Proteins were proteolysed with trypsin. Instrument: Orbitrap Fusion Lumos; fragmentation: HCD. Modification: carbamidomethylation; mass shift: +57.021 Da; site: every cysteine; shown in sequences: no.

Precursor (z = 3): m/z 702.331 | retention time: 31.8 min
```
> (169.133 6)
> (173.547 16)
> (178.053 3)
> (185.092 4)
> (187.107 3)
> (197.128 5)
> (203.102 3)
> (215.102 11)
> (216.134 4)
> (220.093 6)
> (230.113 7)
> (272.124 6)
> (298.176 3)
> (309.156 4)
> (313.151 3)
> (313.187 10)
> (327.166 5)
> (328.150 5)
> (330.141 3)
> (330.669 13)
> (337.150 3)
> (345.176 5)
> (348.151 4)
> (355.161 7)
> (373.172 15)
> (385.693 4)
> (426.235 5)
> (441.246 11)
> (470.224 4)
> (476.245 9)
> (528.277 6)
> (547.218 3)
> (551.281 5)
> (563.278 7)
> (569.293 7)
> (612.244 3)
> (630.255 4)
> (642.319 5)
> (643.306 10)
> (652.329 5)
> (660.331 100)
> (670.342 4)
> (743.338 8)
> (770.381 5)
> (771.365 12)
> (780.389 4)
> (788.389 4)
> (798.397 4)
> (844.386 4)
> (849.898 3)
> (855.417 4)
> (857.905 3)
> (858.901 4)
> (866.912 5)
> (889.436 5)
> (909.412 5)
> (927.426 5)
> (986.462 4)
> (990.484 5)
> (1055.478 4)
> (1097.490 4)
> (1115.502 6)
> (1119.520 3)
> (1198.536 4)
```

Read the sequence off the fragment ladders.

The precursor ion at m/z 702.331 carries charge 3+, so its neutral mass is 2103.971 Da.

Stepping through the y ions from the C-terminus, beginning from water plus a proton (19.018):
y2 220.093: +201.075 = a gap that may be N + S (this step gives no order)
y3 348.151: +128.058 = Q
y4 476.245: +128.094 = K
y5 563.278: +87.033 = S
y6 660.331: +97.053 = P
y7 788.389: +128.058 = Q
y8 889.436: +101.047 = T
y9 990.484: +101.048 = T
y10 1119.520: +129.036 = E
From the last y ion to the intact peptide (MH+): 985.46 = residues left unassigned

From a start of one proton (1.007), the b ions read from the N-terminal end:
b2 215.102: +214.095 = a gap that may be D + V (this step gives no order)
b3 272.124: +57.022 = G
b4 373.172: +101.048 = T
b5 470.224: +97.052 = P
b6 569.293: +99.069 = V
b7 670.342: +101.049 = T
b8 798.397: +128.055 = Q
b9 855.417: +57.020 = G
b10 986.462: +131.045 = M
b11 1115.502: +129.040 = E

Together the steps give [214.095]GTPVTQGMETTQPSKQ[201.075], with each open stretch written as its mass.

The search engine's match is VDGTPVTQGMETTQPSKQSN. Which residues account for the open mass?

VD weighs 214.095, for the gap of 214.095.
SN weighs 201.075, for the gap of 201.075.
Whole peptide: calculated 2103.974 Da, measured 2103.971.

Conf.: firm
Peak assignments: y2 (220.093) | y3 (348.151) | y4 (476.245) | y5 (563.278) | y6 (660.331) | y6++ (330.669) | y7 (788.389) | y8 (889.436) | y9 (990.484) | y10 (1119.520) | y16++ (866.912) | b2 (215.102) | b3 (272.124) | b4 (373.172) | b5 (470.224) | b6 (569.293) | b7 (670.342) | b8 (798.397) | b9 (855.417) | b10 (986.462) | b11 (1115.502) | y3-H2O (330.141) | y4-NH3++ (230.113) | y6-H2O (642.319) | y6-NH3 (643.306) | y7-H2O (770.381) | y7-NH3 (771.365) | y7-H2O++ (385.693) | y16-H2O++ (857.905) | b4-H2O (355.161) | b6-H2O (551.281) | b7-H2O (652.329) | b8-H2O (780.389) | b11-H2O (1097.490) | b12-H2O (1198.536) | a2 (187.107) | a4 (345.176) | int. PV-CO (169.133) | int. PS (185.092) | int. PV (197.128) | int. TT (203.102) | int. SK (216.134) | int. TPV (298.176) | int. TQP-H2O (309.156) | int. QPS (313.151) | int. PSK (313.187) | int. TQP (327.166) | int. PVTQ (426.235) | int. QPSK (441.246) | int. PSKQS (528.277)